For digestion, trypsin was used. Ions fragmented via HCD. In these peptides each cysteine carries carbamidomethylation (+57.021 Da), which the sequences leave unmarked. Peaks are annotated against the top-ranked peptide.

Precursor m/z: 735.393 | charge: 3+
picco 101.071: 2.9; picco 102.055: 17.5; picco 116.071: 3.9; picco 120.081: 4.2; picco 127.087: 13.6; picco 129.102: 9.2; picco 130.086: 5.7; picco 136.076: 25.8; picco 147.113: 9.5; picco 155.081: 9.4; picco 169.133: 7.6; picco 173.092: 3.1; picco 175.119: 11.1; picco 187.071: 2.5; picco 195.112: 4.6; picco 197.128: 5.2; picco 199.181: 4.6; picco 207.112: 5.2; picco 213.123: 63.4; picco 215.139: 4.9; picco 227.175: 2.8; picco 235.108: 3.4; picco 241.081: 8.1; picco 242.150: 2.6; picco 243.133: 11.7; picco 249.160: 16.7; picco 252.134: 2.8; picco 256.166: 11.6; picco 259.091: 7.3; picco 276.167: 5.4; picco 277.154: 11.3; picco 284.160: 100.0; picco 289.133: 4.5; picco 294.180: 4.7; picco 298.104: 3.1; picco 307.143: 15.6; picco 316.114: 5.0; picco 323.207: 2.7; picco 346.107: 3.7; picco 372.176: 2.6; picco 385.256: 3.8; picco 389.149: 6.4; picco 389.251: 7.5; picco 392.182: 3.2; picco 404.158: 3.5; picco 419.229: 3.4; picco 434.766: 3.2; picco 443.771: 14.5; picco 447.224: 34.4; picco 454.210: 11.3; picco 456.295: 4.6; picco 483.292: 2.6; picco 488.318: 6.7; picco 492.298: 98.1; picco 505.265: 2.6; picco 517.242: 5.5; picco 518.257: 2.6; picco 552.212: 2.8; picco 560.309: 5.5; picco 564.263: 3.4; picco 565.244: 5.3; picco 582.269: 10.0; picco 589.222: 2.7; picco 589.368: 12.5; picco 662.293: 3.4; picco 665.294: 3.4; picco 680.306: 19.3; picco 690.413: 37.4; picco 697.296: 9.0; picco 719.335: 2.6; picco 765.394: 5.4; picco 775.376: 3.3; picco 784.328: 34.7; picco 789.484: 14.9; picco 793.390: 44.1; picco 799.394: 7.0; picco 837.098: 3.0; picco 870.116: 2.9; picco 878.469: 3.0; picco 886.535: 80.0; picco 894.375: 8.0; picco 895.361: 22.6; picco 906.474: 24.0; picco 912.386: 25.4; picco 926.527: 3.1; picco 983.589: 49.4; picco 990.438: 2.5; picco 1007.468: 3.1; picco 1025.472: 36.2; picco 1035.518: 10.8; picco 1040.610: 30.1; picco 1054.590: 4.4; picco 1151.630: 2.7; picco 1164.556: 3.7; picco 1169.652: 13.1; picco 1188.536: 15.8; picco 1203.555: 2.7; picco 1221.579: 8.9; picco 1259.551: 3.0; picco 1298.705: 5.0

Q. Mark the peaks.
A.
175.119  y_1
276.167  y_2
389.251  y_3
488.318  y_4
589.368  y_5
690.413  y_6
789.484  y_7
886.535  y_8
443.771  y_8^2+
983.589  y_9
492.298  y_9^2+
1040.610  y_10
1169.652  y_11
1298.705  y_12
289.133  b_2
404.158  b_3
517.242  b_4
680.306  b_5
793.390  b_6
906.474  b_7
1035.518  b_8
518.257  b_8^2+
1164.556  b_9
1221.579  b_10
434.766  y_8-H2O^2+
483.292  y_9-H2O^2+
1151.630  y_11-H2O
662.293  b_5-H2O
775.376  b_6-H2O
799.394  b_14-H2O^2+
765.394  a_6
127.087  internal-GP-CO
155.081  internal-GP
169.133  internal-PV-CO
187.071  internal-EG
195.112  internal-PP
197.128  internal-PV
199.181  internal-LL-CO
215.139  internal-LT
227.175  internal-LL
241.081  internal-EE-H2O
243.133  internal-LE
249.160  internal-LY-CO
252.134  internal-GPP
259.091  internal-EE
277.154  internal-LY
294.180  internal-PPV
298.104  internal-EEG-H2O
316.114  internal-EEG
372.176  internal-LEE
389.149  internal-CDL
392.182  internal-DLY
505.265  internal-DLYL
552.212  internal-CDLY
102.055  Imm-E
136.076  Imm-Y

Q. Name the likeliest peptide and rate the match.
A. KCDLYLLEEGPPVTTVLTR
Confidence in the match: 0.99